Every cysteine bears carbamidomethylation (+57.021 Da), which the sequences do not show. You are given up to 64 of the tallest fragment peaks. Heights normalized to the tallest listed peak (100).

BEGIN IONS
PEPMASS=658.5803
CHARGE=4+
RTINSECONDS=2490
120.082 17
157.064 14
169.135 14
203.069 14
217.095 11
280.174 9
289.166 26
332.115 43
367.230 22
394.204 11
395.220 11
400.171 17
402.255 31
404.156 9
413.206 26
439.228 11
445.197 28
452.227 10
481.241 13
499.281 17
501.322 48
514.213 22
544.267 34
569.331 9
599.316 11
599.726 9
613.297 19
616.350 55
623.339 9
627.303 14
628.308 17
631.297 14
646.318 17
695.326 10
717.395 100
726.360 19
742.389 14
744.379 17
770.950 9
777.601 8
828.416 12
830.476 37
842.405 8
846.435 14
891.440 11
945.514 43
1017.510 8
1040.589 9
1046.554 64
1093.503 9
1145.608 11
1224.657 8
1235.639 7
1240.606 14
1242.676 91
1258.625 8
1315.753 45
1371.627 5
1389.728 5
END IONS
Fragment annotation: y2 289.166 | y3 402.255 | y4 501.322 | y5 616.350 | y6 717.395 | y7 830.476 | y8 945.514 | y9 1046.554 | y10 1145.608 | y11 1242.676 | b2 203.069 | b3 332.115 | b4 445.197 | b5 544.267 | b6 631.297 | b7 744.379 | b8 891.440 | b14 1389.728 | y5-NH3 599.316 | y11-H2O 1224.657 | b6-H2O 613.297 | b7-H2O 726.360 | b10-H2O 1017.510 | b13-H2O 1258.625 | int PVTD 413.206 | imm. F 120.082
Peptide call: SDEIVSIFSGGPSIPVTDLTDVLNR (almost certain)
Calculated monoisotopic mass: 2630.3439 Da | Mass error: -19.7 ppm | Share of listed intensity explained: 65% | Bonds covered: 17 of 24 | Residues whose order the peaks leave open: S1-D2, S9-I14, N24-R25

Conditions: Sample species: Flavobacterium johnsoniae UW101. Purified protein sample run briefly into SDS-PAGE, gel band excised, reduced, alkylated and in-gel trypsin digested; peptides separated on Acclaim PepMap C18 nanoLC (60 min gradient) and analysed on TripleTOF 5600+ in information-dependent acquisition mode. Experimental condition: strain: UW101. Peptides were produced with trypsin as the protease. MS instrument: TripleTOF 5600.